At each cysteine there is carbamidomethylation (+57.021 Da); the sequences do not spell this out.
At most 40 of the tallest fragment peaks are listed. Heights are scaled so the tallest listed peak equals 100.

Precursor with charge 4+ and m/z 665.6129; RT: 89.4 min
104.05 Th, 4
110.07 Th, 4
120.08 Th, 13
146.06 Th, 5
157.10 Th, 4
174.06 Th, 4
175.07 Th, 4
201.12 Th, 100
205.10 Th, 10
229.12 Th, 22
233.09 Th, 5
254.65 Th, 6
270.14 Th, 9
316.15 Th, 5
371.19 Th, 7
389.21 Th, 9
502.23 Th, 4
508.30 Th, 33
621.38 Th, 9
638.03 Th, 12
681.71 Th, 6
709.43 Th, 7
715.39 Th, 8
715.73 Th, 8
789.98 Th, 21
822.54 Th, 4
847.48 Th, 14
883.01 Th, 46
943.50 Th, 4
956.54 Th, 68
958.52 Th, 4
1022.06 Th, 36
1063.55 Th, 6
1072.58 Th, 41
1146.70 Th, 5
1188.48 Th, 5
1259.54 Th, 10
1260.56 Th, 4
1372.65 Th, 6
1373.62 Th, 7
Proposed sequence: DISSITMFADYRLPQVLAHLGALK
Certainty: 90%
Molecular formula: C121H195N31O34S
Precursor error: +0.8 ppm
Intensity explained: 76%
Bonds covered: 10 of 23
Observed mass: 2658.422 Da
Ions assigned:
104.05	M immonium
110.07	H immonium
120.08	F immonium
175.07	internal SS
201.12	a2
205.10	internal TM-CO
229.12	b2
233.09	internal TM
316.15	b3
389.21	internal SSIT
638.03	y17³⁺
681.71	y18³⁺
709.43	y7
715.39	y19³⁺
789.98	y14²⁺
847.48	y15²⁺
883.01	y16²⁺
956.54	y17²⁺
1022.06	y18²⁺
1072.58	y19²⁺
1146.70	y11

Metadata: The biological source of the sample is Homo sapiens. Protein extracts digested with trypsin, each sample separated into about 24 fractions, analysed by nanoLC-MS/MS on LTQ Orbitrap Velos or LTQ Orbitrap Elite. Proteins were cut into peptides with trypsin. Fragmentation: HCD.